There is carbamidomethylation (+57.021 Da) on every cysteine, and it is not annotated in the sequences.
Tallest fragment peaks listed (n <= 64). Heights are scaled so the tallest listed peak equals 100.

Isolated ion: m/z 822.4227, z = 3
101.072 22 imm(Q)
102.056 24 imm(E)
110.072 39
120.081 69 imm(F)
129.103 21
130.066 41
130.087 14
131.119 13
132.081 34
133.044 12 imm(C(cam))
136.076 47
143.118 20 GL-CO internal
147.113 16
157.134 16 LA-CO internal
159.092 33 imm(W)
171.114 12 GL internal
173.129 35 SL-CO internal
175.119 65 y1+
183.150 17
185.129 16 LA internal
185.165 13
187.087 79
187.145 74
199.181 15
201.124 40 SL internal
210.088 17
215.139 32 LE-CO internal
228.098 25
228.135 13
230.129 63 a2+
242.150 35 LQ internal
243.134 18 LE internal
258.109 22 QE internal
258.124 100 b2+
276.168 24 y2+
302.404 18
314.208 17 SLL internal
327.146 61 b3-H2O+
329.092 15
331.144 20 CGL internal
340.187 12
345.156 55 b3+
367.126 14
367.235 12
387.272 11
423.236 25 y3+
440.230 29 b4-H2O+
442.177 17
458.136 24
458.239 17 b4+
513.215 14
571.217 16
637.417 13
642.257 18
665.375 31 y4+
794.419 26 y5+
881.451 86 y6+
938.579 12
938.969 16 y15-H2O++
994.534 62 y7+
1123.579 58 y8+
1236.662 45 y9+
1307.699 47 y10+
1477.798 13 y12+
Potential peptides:
#1 AWSLLQECGLALELSEK(gg)FTR: very high, 99%
Chemical formula: C109H173N29O34S
Monoisotopic mass: 2464.2420 Da
Share of listed intensity explained: 65%
Backbone bonds with an ion: 14 of 19
Species: Homo sapiens
Residues whose order the peaks leave open: A1-W2, L5-C8, G9-L10

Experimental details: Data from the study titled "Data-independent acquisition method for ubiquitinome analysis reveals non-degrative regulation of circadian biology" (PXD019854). The specimen is from Homo sapiens. Experimental condition: strain: U2OS; material: cells; treatment: MG132 (proteasome inhibitor); dose: 10 µM; time: 4 h; medium: DMEM with 10% fetal bovine serum; extract: diGly (K-ε-GG) antibody enrichment; fraction: pool P2. Protease used: trypsin. The instrument was Q Exactive, and the fragmentation method was HCD.